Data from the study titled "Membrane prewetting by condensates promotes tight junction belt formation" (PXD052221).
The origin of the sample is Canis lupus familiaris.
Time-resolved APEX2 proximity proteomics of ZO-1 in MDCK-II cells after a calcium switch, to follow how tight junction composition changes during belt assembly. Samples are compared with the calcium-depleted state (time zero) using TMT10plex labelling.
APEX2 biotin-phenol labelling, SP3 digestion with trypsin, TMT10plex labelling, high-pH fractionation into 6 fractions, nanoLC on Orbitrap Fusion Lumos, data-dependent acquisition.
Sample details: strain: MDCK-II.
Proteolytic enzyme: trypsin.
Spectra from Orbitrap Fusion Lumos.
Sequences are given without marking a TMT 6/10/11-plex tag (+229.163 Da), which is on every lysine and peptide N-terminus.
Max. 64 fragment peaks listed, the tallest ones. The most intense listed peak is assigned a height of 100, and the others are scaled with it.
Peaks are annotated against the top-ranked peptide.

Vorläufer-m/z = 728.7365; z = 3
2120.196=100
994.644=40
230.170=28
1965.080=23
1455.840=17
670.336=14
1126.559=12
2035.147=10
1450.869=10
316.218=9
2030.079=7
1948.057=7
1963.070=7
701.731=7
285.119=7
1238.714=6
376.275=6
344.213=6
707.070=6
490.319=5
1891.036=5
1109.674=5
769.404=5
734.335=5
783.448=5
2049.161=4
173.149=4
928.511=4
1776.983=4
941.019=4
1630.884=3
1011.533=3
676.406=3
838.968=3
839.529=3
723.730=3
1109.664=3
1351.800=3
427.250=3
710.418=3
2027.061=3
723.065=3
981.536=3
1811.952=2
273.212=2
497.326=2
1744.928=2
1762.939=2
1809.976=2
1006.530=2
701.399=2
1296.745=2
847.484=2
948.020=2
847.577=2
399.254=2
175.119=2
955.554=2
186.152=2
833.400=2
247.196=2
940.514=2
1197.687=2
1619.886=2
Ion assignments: y1 376.275, y2 490.319, y3 847.577, y4 994.644, y5 1109.674, y6 1238.714, y7 1351.800, y7++ 676.406, y8 1450.869, y9++ 783.448, y10++ 847.484, b1 344.213, b4 734.335, b5 833.400, y10-NH3++ 838.968, y11-CH4SO 1776.983, b2-CH4SO 427.250, b4-CH4SO 670.336, b5-CH4SO 769.404, b7-CH4SO 1011.533, b8-CH4SO 1126.559, b10-CH4SO 1630.884, b11-CH4SO 1744.928, a1 316.218, prec-NH3+++ 723.065, tag ion 230.170
Peptide call: NM[Oxidation]QDVLEDFKNK
How sure: 99%
Could also be: -
Modifications: oxidation on M2
Precursor error: +0.5 ppm
Explained intensity: 42%
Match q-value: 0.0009
Precursor neutral mass: 2183.188 Da